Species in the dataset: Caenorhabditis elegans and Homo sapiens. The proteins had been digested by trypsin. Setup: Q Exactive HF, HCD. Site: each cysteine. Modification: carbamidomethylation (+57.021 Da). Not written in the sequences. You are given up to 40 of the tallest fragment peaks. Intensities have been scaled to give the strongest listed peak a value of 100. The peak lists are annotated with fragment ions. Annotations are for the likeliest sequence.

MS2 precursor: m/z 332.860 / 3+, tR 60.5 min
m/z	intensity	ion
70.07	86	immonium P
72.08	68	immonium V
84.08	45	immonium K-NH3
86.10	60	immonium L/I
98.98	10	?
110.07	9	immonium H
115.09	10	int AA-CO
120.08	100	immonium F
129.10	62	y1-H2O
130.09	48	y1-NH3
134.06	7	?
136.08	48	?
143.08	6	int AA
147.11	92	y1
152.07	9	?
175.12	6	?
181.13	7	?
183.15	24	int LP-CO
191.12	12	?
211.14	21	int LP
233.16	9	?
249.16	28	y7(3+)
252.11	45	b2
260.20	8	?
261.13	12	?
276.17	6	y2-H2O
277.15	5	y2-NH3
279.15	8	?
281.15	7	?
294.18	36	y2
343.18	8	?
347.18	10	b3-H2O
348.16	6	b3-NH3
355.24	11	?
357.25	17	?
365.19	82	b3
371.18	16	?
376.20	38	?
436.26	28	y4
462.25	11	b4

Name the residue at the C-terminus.
K (lysine).

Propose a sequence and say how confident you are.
{"NHLPVAAFK": "very high"}